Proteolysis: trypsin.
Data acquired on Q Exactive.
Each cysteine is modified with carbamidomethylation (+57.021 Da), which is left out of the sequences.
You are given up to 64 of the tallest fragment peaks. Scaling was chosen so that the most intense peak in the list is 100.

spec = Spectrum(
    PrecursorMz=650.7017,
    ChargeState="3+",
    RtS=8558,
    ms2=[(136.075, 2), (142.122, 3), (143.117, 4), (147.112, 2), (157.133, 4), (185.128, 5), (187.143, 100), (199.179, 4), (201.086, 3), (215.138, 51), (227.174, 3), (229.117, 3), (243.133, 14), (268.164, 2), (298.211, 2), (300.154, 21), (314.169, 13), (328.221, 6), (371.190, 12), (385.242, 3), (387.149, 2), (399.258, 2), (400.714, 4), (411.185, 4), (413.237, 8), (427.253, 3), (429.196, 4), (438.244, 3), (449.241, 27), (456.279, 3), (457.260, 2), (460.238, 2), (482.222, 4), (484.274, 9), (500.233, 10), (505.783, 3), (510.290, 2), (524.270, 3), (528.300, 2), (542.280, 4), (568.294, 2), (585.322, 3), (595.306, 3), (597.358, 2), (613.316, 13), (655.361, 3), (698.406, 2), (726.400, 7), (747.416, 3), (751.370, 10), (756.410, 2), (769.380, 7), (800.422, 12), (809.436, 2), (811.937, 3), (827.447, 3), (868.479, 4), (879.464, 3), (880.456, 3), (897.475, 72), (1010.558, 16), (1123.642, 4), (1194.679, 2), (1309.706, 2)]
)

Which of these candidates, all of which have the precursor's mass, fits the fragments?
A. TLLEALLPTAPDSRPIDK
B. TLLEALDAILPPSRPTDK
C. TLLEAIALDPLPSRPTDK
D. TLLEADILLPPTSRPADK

Option B, TLLEALDAILPPSRPTDK.

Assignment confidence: 99%
Identified fragments:
ion	m/z
a2	187.143
y8	897.475
b2	215.138
y8(2+)	449.241
internal-ALD	300.154
y9	1010.558
internal-LE	243.133
internal-LEA	314.169
y7	800.422
internal-ALDA	371.190
internal-LDAI	413.237
b3	328.221
internal-AL	185.128
y10	1123.642
internal-EALD	429.196
internal-LL-CO	199.179
y16(2+)	868.479
internal-AL-CO	157.133
y7(2+)	400.714
y12(2+)	655.361
y9(2+)	505.783
y14(2+)	747.416
internal-LL	227.174
internal-LLEA	427.253
internal-LD	229.117
b8	827.447
internal-EA	201.086
internal-PPSR	438.244
y8-H2O	879.464
y15(2+)	811.937
y12	1309.706
y11	1194.679
b5-H2O	510.290
y4	460.238
y1	147.112
b5	528.300
b8-H2O	809.436
b4	457.260
internal-AIL	298.211
b7	756.410